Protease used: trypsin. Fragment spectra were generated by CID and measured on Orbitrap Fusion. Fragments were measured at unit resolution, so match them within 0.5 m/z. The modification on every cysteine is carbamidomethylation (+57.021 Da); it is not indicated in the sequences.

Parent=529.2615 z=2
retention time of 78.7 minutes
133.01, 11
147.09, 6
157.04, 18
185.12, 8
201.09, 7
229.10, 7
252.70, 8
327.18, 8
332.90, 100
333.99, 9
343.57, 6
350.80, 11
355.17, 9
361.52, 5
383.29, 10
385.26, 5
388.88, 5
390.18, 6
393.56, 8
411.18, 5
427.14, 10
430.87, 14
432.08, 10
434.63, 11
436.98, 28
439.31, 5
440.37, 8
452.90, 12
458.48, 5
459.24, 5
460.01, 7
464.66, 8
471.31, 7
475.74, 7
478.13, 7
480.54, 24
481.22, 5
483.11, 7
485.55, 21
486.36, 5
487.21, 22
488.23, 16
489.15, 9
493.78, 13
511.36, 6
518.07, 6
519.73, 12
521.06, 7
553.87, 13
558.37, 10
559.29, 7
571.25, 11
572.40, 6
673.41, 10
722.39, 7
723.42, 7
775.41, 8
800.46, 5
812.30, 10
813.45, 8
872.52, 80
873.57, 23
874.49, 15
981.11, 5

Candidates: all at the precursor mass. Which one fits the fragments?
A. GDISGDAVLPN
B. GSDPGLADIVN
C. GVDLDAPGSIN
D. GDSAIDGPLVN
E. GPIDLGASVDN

Answer: C
Compare the matched b and y ions: 2 for A, 2 for B, 10 for C, 2 for D and 3 for E.

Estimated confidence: very strong, 99%
Peaks accounted for: 133.01 y1; 157.04 b2; 229.10 y2-NH3; 332.90 y3; 385.26 b4; 390.18 y4; 487.21 y5; 558.37 y6; 571.25 b6; 673.41 y7; 812.30 b9